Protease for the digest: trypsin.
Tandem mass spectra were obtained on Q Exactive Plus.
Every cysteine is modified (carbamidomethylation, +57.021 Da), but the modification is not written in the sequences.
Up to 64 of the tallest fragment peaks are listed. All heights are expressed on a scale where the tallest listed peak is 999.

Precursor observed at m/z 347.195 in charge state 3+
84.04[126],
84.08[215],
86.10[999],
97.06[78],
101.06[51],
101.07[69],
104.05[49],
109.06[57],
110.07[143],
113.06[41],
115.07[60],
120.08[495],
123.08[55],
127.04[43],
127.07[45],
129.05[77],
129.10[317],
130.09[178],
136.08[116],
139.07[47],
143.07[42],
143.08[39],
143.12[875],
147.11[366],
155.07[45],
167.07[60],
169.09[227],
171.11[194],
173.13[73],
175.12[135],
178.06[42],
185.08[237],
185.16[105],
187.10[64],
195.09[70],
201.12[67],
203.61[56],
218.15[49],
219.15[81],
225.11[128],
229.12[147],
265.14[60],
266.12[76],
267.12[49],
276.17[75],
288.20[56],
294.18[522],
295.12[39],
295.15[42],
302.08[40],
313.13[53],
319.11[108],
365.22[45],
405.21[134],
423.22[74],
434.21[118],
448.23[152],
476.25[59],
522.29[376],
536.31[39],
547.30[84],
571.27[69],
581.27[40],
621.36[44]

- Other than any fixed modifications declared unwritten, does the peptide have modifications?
  No, there is none to report.

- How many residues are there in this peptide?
  The peptide has 10 residues.

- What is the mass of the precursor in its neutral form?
  First m/z − 1.00728, then × 3: 1038.563 Da.

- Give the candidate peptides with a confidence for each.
  AGHPALQAFK 0.99

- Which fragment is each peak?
    84.04 Imm-Q-NH3
  84.08 Imm-K-NH3
  86.10 Imm-L/I
  101.07 a2
  110.07 Imm-H
  120.08 Imm-F
  129.10 y1-H2O
  130.09 y1-NH3
  147.11 y1
  266.12 b3
  276.17 y2-H2O
  294.18 y2
  365.22 y3
  434.21 b5
  476.25 y4-NH3
  547.30 b6

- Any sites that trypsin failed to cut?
  No missed sites.

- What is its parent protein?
  Villin-like protein (Vill, Q91YD6), residues 752 to 761.

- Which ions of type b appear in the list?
  b3, b5 and b6.